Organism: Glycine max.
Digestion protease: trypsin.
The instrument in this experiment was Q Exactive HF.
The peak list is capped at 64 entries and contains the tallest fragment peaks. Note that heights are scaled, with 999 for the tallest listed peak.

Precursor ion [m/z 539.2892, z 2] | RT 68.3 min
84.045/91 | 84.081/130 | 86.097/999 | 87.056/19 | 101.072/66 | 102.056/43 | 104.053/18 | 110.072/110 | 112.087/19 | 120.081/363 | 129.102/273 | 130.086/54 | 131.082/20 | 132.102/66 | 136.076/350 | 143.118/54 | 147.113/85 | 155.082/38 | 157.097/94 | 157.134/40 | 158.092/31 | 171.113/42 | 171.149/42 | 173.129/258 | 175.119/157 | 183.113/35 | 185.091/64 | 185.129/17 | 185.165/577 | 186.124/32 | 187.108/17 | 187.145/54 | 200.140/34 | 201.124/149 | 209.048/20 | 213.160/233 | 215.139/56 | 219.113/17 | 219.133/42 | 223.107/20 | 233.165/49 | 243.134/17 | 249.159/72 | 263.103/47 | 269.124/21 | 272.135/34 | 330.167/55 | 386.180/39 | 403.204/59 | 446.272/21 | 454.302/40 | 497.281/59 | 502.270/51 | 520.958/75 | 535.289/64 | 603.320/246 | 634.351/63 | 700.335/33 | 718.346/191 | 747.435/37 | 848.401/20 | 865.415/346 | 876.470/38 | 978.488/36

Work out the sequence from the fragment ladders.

The neutral mass calculated from the precursor m/z 539.2892 and charge 2+ is 1076.564 Da.

y-ion series, C-terminus onward, starting at 19.018 (water plus a proton):
y1 175.119: +156.101 = R
y3 403.204: +228.085 = perhaps M + P, or N + N (order unknown)
y4 502.270: +99.066 = V
y5 603.320: +101.050 = T
y6 718.346: +115.026 = D
y7 865.415: +147.069 = F
Mass difference, last y ion to MH+: 212.16 = perhaps L/I + V (order unknown)

Together the steps give <212.16>FDTV<228.085>R, with each open stretch written as its mass.

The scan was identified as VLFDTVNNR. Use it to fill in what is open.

VL accounts for the 212.16 gap (calc. 212.152).
NN accounts for the 228.085 gap (calc. 228.086).
Total: 1076.561 Da calculated, 1076.564 Da from the precursor.

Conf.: almost certain, 99%
Matched peaks: 175.119 [y1]; 403.204 [y3]; 502.270 [y4]; 603.320 [y5]; 718.346 [y6]; 865.415 [y7]; 213.160 [b2]; 158.092 [y1-NH3]; 272.135 [y2-NH3]; 386.180 [y3-NH3]; 700.335 [y6-H2O]; 185.165 [a2]; 173.129 [int TV-CO]; 183.113 [int TV-H2O]; 201.124 [int TV]; 263.103 [int FD]; 86.097 [imm(L/I)]; 87.056 [imm(N)]; 112.087 [imm(R-NH3)]; 120.081 [imm(F)]